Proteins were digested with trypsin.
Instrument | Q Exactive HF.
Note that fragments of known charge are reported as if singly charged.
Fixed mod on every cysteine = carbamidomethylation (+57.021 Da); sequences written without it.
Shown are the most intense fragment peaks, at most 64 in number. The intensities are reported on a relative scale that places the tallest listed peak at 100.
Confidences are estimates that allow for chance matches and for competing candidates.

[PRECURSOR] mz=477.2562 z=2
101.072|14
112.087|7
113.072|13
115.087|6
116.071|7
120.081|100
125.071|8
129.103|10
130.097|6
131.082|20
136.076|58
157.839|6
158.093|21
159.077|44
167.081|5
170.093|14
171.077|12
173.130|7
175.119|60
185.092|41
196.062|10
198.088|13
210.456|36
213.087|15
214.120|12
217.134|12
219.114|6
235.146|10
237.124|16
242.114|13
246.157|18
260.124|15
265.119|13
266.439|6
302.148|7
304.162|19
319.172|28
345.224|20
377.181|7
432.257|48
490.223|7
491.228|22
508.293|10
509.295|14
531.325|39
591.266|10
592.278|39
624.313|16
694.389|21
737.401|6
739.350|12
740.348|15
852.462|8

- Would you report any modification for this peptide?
  None.

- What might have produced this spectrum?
  TGTYVLGSR
Confidence: confident, 99%
Lower-ranked matches: none

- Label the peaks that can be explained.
  175.119 [y1] | 319.172 [y3] | 432.257 [y4] | 531.325 [y5] | 694.389 [y6] | 852.462 [y8] | 159.077 [b2] | 260.124 [b3] | 158.093 [y1-NH3] | 302.148 [y3-NH3] | 242.114 [b3-H2O] | 131.082 [a2] | 112.087 [immonium R-NH3] | 136.076 [immonium Y]

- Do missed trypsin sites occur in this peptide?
  None were missed.

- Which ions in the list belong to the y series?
  y1, y3, y4, y5, y6 and y8.

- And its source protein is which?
  Nitrous oxide reductase accessory protein NosL (nosL, Q7WX94), residues 115 to 123.

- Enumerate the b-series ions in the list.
  b2 and b3.